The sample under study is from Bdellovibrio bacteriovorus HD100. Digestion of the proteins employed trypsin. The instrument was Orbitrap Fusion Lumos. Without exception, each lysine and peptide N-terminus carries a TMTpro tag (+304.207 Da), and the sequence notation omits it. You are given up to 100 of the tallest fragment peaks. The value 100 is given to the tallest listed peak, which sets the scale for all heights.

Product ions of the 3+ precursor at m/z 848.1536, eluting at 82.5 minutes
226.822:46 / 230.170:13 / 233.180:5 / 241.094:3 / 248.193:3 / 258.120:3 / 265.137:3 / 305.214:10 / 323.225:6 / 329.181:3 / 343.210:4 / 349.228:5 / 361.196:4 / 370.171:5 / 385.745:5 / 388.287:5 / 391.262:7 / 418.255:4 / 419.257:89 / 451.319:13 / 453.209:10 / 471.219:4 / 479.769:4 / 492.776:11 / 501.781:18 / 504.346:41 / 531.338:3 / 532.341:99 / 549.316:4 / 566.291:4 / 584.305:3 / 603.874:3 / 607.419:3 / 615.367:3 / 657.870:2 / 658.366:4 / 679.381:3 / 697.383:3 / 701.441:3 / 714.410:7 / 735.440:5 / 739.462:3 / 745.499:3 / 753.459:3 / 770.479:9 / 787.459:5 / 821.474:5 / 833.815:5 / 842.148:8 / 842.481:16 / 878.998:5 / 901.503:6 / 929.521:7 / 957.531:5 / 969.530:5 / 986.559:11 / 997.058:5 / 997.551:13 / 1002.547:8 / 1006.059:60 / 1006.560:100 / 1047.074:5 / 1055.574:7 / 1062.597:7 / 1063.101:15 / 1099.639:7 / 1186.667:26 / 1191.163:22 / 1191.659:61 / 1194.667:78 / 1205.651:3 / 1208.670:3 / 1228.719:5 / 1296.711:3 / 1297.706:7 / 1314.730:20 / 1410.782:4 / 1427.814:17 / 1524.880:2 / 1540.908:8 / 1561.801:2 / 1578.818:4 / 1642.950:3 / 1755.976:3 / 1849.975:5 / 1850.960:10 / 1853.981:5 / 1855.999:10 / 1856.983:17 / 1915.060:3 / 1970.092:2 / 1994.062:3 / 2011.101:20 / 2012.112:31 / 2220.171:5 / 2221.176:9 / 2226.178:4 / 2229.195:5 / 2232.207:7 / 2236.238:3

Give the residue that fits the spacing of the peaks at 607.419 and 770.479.
Observed difference: 163.060. Matching residue: tyrosine (Y). Residue mass: 163.063.

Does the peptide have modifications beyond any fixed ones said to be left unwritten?
Nope.

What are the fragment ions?
451.319 → y1 +K
607.419 → y2 +R
770.479 → y3 +Y
385.745 → y3++
986.559 → y5 +SE
1099.639 → y6 +L
1186.667 → y7 +S
1314.730 → y8 +Q
657.870 → y8++
1427.814 → y9 +L
714.410 → y9++
1540.908 → y10 +L
821.474 → y11++ +T
1755.976 → y12 +N
957.531 → y14++ +GT
2011.101 → y15 +P
1006.059 → y15++
1062.597 → y16++ +I
419.257 → b1 +N
532.341 → b2 +I
787.459 → b5 +PGT
901.503 → b6 +N
1002.547 → b7 +T
1228.719 → b9 +LL
753.459 → y3-NH3
969.530 → y5-NH3
1296.711 → y8-H2O
1297.706 → y8-NH3
1410.782 → y9-NH3
1994.062 → y15-NH3
997.058 → y15-H2O++
997.551 → y15-NH3++
391.262 → a1
504.346 → a2
842.148 → p-H2O+++
842.481 → p-NH3+++
329.181 → int. NTL
370.171 → int. PGTN
471.219 → int. PGTNT
584.305 → int. PGTNTL
305.214 → whole tag
1006.560 → y15++ isotope
1063.101 → y16++ isotope
2012.112 → y15 isotope

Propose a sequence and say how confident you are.
  NIPGTNTLLQSLSEYRK - 99%